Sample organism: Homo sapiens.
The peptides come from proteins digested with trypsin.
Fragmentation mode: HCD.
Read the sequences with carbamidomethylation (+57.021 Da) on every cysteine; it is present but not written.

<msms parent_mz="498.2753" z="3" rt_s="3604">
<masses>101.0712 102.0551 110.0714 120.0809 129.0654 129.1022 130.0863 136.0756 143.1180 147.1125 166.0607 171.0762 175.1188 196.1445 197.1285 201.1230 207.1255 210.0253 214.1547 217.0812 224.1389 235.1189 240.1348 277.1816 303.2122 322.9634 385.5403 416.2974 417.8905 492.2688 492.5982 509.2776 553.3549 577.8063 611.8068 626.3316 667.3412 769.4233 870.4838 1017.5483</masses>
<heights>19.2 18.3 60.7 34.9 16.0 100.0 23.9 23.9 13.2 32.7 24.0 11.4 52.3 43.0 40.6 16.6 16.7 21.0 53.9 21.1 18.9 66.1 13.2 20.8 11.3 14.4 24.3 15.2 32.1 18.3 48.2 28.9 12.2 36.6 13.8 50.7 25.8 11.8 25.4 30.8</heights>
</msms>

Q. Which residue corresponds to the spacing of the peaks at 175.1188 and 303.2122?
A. Observed difference: 128.0934. Matching residue: lysine (K). Residue mass: 128.0950.

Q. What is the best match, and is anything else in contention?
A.
#1 QLPHFTSEHIKR, very strong, 99%

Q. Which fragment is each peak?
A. 101.07 = a1+, 102.06 = immonium E, 110.07 = immonium H, 120.08 = immonium F, 175.12 = y1+, 207.13 = int(PH-CO), 214.15 = a2+, 217.08 = int(SE), 224.14 = b2-H2O+, 235.12 = int(PH), 277.18 = y4++, 303.21 = y2+, 385.54 = y9+++, 416.30 = y3+, 417.89 = y10+++, 492.27 = parent-H2O+++, 492.60 = parent-NH3+++, 509.28 = y8++, 553.35 = y4+, 577.81 = y9++, 626.33 = y10++, 769.42 = y6+, 870.48 = y7+, 1017.55 = y8+